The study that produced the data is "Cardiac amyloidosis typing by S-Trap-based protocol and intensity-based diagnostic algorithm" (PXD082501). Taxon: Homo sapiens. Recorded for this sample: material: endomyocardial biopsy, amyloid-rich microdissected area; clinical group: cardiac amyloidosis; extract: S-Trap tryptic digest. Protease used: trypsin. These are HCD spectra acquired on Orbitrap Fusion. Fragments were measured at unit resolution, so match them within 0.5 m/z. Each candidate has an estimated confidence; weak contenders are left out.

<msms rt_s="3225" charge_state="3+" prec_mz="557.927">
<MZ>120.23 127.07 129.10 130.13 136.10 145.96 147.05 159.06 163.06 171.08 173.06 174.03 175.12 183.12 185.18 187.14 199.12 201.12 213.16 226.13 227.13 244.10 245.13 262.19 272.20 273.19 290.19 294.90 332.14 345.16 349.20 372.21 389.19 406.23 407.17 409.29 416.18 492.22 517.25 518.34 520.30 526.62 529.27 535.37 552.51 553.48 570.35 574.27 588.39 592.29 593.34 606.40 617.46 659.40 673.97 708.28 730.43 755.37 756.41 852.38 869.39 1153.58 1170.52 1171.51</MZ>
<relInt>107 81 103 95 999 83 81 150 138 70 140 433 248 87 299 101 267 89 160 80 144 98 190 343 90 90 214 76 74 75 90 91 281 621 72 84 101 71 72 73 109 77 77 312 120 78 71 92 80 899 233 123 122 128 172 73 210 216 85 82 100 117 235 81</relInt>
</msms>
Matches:
1) W[Trp->Kynurenin]VVIGDENYGEGSSR	0.90
Mods: oxidation to kynurenine on W1
Chemical formula: C71H106N20O27
Theoretical neutral mass: 1670.7536 Da
Explained intensity: 53%
Cleavages seen: 9 of 14
Protein's organism: Homo sapiens
Precursor neutral mass: 1670.759 Da
Order not fixed by the main ion series: W1-V2, V3-I4, G5-E7, S14-R15
Peak labels:
Imm-Y: 136.10
y6: 592.29
y4: 406.23
y2: 262.19
y5: 535.37
b3 or y4-NH3: 389.19
y11: 1170.52
y6 isotope: 593.34
y7: 755.37
b2: 290.19
y2-NH3: 245.13
a1: 163.06
y8: 869.39
y6-H2O: 574.27
b2-H2O: 272.20
y3: 349.20
y7 isotope: 756.41
y8-NH3: 852.38
y11 isotope: 1171.51
y3-NH3: 332.14
y5-NH3: 518.34
y4 isotope: 407.17
y5-H2O: 517.25